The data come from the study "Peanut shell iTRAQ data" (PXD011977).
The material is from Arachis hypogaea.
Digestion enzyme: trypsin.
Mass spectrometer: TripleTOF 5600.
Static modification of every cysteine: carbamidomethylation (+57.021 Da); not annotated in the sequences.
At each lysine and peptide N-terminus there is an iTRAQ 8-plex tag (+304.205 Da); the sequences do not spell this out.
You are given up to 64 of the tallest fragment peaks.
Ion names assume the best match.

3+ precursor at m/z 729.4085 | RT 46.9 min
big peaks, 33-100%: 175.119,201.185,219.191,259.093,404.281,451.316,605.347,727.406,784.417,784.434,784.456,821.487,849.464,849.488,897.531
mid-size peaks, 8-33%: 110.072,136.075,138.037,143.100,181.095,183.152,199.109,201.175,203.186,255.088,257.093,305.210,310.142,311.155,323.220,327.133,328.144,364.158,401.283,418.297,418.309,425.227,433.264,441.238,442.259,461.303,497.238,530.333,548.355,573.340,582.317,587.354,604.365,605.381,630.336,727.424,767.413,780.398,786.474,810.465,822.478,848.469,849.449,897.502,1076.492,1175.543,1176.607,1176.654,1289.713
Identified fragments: {"b6": 849.488, "y7": 727.406, "b1": 404.281, "y8": 784.434, "a6": 821.487, "b4": 605.347, "y1": 175.119, "b9": 1176.607, "cleaved tag": 305.210, "b2": 461.303, "y3": 401.283, "y8-NH3": 767.413, "y9": 897.502, "b4-H2O": 587.354, "y5": 573.340, "b10": 1289.713, "b3-H2O": 530.333}
Possible identities:
1. VGSGPFPTEILGPGGDLLR	0.99
Molecular formula: C92[13C]7H160N25[15N]O29 | Intensity explained: 36% | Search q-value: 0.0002 | Organism: Arachis hypogaea | Measured neutral mass: 2185.204 Da